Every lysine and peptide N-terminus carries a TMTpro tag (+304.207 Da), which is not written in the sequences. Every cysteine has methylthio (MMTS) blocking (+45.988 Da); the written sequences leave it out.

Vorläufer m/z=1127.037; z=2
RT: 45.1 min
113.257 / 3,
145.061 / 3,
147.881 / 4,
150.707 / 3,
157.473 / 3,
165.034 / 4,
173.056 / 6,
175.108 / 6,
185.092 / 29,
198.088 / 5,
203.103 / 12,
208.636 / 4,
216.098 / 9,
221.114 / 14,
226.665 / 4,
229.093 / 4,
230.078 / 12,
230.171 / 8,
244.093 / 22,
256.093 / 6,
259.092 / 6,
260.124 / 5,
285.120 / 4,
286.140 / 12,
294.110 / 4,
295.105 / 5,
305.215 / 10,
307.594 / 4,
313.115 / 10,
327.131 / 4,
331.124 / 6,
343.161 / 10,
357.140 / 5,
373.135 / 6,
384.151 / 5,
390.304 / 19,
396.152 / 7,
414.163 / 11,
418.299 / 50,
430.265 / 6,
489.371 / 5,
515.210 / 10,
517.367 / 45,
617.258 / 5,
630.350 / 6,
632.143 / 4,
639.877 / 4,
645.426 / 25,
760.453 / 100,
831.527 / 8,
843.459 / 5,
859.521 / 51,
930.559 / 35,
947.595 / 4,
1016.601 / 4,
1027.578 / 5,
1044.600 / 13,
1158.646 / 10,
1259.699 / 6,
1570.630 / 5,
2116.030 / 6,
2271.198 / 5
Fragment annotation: 221.114 = y2 | 418.299 = b1 | 517.367 = b2 | 645.426 = b3 | 760.453 = b4 | 859.521 = b5 | 930.559 = b6 | 1044.600 = b7 | 1158.646 = b8 | 1259.699 = b9 | 203.103 = y2-H2O | 1027.578 = b7-NH3 | 2116.030 = b18-H2O | 390.304 = a1 | 489.371 = a2 | 831.527 = a5 | 1016.601 = a7 | 145.061 = internal-GD-CO | 173.056 = internal-GD | 198.088 = internal-NT-H2O | 216.098 = internal-NT | 229.093 = internal-NN | 230.078 = internal-GDG | 244.093 = internal-QD | 259.092 = internal-EE | 260.124 = internal-GTT | 286.140 = internal-DVA | 331.124 = internal-GDGT | 343.161 = internal-VQD | 373.135 = internal-NEE | 305.215 = cleaved tag
Interpretation: LVQDVANNTNEEAGDGTTT
Reliability: near certain
Lower-ranked matches: none
Modifications: only the fixed ones | Share of listed intensity explained: 74% | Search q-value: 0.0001 | Protein's organism: Homo sapiens | Peptide ends: one end was not made by the enzyme | Order not fixed by the main ion series: N10-T17

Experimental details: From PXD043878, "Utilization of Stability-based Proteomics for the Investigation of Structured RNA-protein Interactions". The sample comes from Homo sapiens. Experimental condition: strain: LNCaP; material: nuclear lysate. Digestion enzyme: trypsin. Mass spectrometer: Orbitrap Exploris 480. Fragmentation method: HCD.